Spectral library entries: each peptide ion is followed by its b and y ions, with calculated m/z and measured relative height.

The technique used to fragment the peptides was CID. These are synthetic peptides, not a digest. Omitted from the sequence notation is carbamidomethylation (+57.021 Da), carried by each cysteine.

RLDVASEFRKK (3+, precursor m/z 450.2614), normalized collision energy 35
147.11, 0.056 "y1"
193.11, 0.002 "b3 2+"
270.19, 0.013 "b2"
275.21, 0.010 "y2"
278.17, 0.009 "b5 2+"
289.69, 0.186 "y4 2+"
354.21, 0.082 "y5 2+"
385.22, 0.311 "b3"
386.20, 0.118 "b7 2+"
397.73, 0.154 "y6 2+"
431.31, 0.234 "y3"
433.25, 0.056 "y7 2+"
459.74, 0.004 "b8 2+"
482.78, 0.251 "y8 2+"
484.29, 0.233 "b4"
537.79, 0.082 "b9 2+"
540.30, 0.015 "y9 2+"
555.32, 0.201 "b5"
578.38, 0.096 "y4"
596.84, 0.067 "y10 2+"
601.84, 1.000 "b10 2+"
642.36, 0.046 "b6"
707.42, 0.047 "y5"
771.40, 0.167 "b7"
794.45, 0.094 "y6"
865.49, 0.011 "y7"
918.47, 0.006 "b8"
1079.58, 0.001 "y9"

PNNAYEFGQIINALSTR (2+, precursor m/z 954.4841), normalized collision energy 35
276.17, 0.017 "y2"
326.15, 0.060 "b3"
363.20, 0.245 "y3"
397.18, 0.155 "b4"
444.27, 0.014 "y8 2+"
476.28, 0.162 "y4"
508.30, 0.059 "y9 2+"
547.32, 0.189 "y5"
560.25, 0.102 "b5"
610.34, 0.022 "y11 2+"
661.36, 0.647 "y6"
689.29, 0.179 "b6"
756.40, 0.022 "y13 2+"
774.45, 0.666 "y7"
836.36, 0.219 "b7"
848.94, 0.026 "y15 2+"
887.53, 0.464 "y8"
893.38, 0.050 "b8"
905.96, 0.020 "y16 2+"
1015.59, 0.268 "y9"
1021.44, 0.147 "b9"
1072.61, 1.000 "y10"
1134.52, 0.205 "b10"
1219.68, 0.975 "y11"
1247.61, 0.207 "b11"
1348.72, 0.679 "y12"
1361.65, 0.071 "b12"
1432.69, 0.105 "b13"
1511.79, 0.451 "y13"
1545.77, 0.152 "b14"
1582.82, 0.089 "y14"
1632.80, 0.024 "b15"
1696.87, 0.079 "y15"
1733.85, 0.017 "b16"
1810.91, 0.006 "y16"

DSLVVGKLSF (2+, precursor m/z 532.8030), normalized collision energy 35
166.09, 0.098 "y1"
203.07, 0.012 "b2"
253.12, 0.133 "y2"
276.16, 0.003 "y5 2+"
316.15, 0.153 "b3"
350.21, 0.006 "b7 2+"
366.20, 0.034 "y3"
375.23, 0.007 "y7 2+"
406.75, 0.004 "b8 2+"
415.22, 0.519 "b4"
431.77, 0.023 "y8 2+"
450.26, 0.171 "b9 2+"
475.29, 0.018 "y9 2+"
494.30, 0.077 "y4"
514.29, 0.540 "b5"
551.32, 0.662 "y5"
571.31, 0.038 "b6"
650.39, 1.000 "y6"
699.40, 0.060 "b7"
749.46, 0.233 "y7"
812.49, 0.218 "b8"
862.54, 0.029 "y8"
899.52, 0.314 "b9"
949.57, 0.001 "y9"

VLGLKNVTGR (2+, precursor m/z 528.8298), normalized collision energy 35
175.12, 0.466 "y1"
213.16, 0.021 "b2"
232.14, 0.019 "y2"
256.18, 0.026 "b5 2+"
270.18, 0.180 "b3"
313.21, 0.022 "b6 2+"
333.19, 0.013 "y3"
337.70, 0.040 "y6 2+"
383.27, 0.201 "b4"
394.24, 0.089 "y7 2+"
413.26, 0.051 "b8 2+"
432.26, 0.014 "y4"
441.77, 0.196 "b9 2+"
479.30, 0.065 "y9 2+"
511.36, 1.000 "b5"
546.30, 0.029 "y5"
625.40, 0.011 "b6"
674.39, 0.131 "y6"
724.47, 0.029 "b7"
787.48, 0.084 "y7"
825.52, 0.007 "b8"
844.50, 0.011 "y8"
882.54, 0.859 "b9"
957.58, 0.011 "y9"

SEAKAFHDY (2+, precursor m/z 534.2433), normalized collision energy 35
182.08, 0.035 "y1"
217.08, 0.206 "b2"
244.13, 0.002 "b5 2+"
288.12, 0.048 "b3"
291.12, 0.003 "y4 2+"
297.11, 0.182 "y2"
326.64, 0.004 "y5 2+"
386.19, 0.138 "b7 2+"
390.69, 0.028 "y6 2+"
416.21, 0.041 "b4"
426.21, 0.769 "y7 2+"
434.17, 0.160 "y3"
443.71, 1.000 "b8 2+"
487.25, 0.057 "b5"
490.73, 0.025 "y8 2+"
581.24, 0.091 "y4"
634.32, 0.108 "b6"
652.27, 0.302 "y5"
771.38, 0.309 "b7"
780.37, 0.122 "y6"
851.40, 0.295 "y7"
886.41, 0.023 "b8"
980.45, 0.002 "y8"